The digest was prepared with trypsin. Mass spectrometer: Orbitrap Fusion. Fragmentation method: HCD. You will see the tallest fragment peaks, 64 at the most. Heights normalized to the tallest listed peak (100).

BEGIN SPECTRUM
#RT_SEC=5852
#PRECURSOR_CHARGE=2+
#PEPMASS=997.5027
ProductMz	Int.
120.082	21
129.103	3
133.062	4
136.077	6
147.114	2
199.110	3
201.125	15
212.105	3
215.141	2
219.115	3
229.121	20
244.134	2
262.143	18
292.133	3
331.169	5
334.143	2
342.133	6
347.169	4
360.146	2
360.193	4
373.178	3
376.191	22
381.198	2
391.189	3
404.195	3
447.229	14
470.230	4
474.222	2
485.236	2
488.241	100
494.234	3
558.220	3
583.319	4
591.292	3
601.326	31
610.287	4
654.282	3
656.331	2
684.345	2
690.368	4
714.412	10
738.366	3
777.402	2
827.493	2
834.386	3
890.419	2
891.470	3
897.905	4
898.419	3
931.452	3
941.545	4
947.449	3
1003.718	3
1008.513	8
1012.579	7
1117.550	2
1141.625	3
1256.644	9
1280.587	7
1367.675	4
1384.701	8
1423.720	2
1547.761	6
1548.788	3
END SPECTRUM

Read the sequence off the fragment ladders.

The precursor m/z of 997.5027 at charge 2+ translates to a neutral mass of 1992.991 Da.

Here is the y series, read from the C-terminus and starting from water plus a proton (19.018):
y1 147.114: +128.096 = K
y2 262.143: +115.029 = D
y3 391.189: +129.046 = E
y4 488.241: +97.052 = P
y5 601.326: +113.085 = L/I
y6 714.412: +113.086 = L/I
y7 827.493: +113.081 = L/I
y8 941.545: +114.052 = N
y9 1012.579: +71.034 = A
y10 1141.625: +129.046 = E
y11 1256.644: +115.019 = D
y12 1384.701: +128.057 = Q
y13 1547.761: +163.060 = Y
Going from the last y ion to the whole peptide (MH+): 446.24 = an unassigned stretch

In the b series, reading runs from the N-terminus and begins at a proton (1.007):
b2 229.121: +228.114 = a gap that fits D + L/I, or E + V (order open)
b3 376.191: +147.070 = F
b4 447.229: +71.038 = A
b5 610.287: +163.058 = Y
b 1280.587: +670.300 = an unassigned stretch

These steps get as far as [gap 228.114]FAYQDEANLLLPEDK, leaving the gaps open. Read L as L or I.

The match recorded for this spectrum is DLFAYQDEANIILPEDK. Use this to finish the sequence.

228.114: DL, 228.111 by calculation
Its calculated mass is 1992.968 Da, and the precursor gives 1992.991.

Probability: 99%
Peaks accounted for: y1 +K = 147.114 | y2 +D = 262.143 | y3 +E = 391.189 | y4 +P = 488.241 | y5 +L = 601.326 | y6 +I = 714.412 | y7 +I = 827.493 | y8 +N = 941.545 | y9 +A = 1012.579 | y10 +E = 1141.625 | y11 +D = 1256.644 | y12 +Q = 1384.701 | y13 +Y = 1547.761 | b2 +DL = 229.121 | b3 +F = 376.191 | b4 +A = 447.229 | b5 +Y = 610.287 | b11 = 1280.587 | y1-H2O = 129.103 | y2-H2O = 244.134 | y3-H2O = 373.178 | y4-H2O = 470.230 | y5-H2O = 583.319 | y12-NH3 = 1367.675 | y12-NH3++ = 684.345 | a2 = 201.125 | internal FA = 219.115 | internal YQ = 292.133 | internal PED = 342.133 | imm(F) = 120.082 | imm(Y) = 136.077